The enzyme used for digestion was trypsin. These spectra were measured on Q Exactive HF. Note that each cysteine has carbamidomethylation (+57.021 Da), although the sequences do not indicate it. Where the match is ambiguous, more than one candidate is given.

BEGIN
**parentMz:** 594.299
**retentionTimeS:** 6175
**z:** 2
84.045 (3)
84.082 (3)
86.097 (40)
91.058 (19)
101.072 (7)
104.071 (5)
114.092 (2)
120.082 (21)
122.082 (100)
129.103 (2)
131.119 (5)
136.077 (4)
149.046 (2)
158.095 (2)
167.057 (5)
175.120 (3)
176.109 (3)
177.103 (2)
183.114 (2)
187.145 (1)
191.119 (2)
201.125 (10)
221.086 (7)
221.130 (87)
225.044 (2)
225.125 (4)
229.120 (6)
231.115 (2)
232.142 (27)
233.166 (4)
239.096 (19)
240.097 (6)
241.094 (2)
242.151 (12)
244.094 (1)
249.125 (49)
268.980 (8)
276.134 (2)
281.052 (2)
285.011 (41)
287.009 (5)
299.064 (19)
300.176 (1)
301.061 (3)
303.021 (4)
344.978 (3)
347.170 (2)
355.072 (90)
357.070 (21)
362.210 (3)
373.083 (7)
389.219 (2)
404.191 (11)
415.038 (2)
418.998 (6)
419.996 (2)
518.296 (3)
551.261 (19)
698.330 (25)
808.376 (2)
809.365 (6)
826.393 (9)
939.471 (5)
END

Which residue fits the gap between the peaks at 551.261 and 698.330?
With a residue mass of 147.068, phenylalanine (F) matches the gap of 147.069.

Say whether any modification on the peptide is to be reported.
The answer is no.

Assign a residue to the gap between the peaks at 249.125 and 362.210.
Subtraction gives 113.085, which matches the residue mass of leucine or isoleucine (L/I) (113.084).

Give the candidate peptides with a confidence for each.
TFIQFFGDGR
Confidence in the match: 99%
Next best: none found

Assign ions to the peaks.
{"84.045": "imm(Q-NH3)", "86.097": "imm(L/I)", "101.072": "imm(Q)", "120.082": "imm(F)", "158.095": "y1-NH3", "175.120": "y1", "221.130": "a2", "231.115": "b2-H2O", "232.142": "y2", "242.151": "internal-IQ", "249.125": "b2", "276.134": "y5(2+)", "347.170": "y3", "362.210": "b3", "389.219": "internal-FIQ", "404.191": "y4", "551.261": "y5", "698.330": "y6", "808.376": "y7-H2O", "809.365": "y7-NH3", "826.393": "y7", "939.471": "y8"}

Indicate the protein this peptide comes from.
phosphoglycerate mutase (2,3-diphosphoglycerate-independent) (8034180, B7Q0R0, Ixodes scapularis), residues 143 to 152.

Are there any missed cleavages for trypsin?
No site was missed.

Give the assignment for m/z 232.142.
Identity of m/z 232.142: y2 - the last 2 residues (GR), charge 1+.